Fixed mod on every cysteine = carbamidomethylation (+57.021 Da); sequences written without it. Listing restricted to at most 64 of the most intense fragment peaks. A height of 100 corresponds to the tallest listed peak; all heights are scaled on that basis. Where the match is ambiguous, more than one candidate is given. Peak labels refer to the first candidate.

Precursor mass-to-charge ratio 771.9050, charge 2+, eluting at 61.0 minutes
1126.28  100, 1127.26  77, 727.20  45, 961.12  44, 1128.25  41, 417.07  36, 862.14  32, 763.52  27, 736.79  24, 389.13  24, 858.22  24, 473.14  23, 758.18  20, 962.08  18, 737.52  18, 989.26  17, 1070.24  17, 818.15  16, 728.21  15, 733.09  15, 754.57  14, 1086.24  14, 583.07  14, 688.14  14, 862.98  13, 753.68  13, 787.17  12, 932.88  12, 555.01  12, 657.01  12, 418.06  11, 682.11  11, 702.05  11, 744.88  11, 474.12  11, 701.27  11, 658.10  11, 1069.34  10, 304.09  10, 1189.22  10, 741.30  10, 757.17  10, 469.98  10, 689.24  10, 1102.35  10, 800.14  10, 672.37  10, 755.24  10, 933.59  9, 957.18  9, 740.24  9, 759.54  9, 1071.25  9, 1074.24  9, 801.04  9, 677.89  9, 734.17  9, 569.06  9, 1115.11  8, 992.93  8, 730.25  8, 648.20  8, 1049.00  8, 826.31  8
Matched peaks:
473.14  y5
657.01  y7
1126.28  y11
417.07  b4
787.17  b7
957.18  b9
1070.24  b10
569.06  y6-NH3
418.06  b4 isotope
1071.25  b10 isotope
Peptide call: VM[+15.9949]GIPCLVAIGPDGK (secure, 98%)
Chemical formula: C67H115N17O20S2
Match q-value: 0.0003

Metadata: Protease for the digest: trypsin. Frag. method: CID. Fragment masses are of low resolution, good to about 0.5 m/z.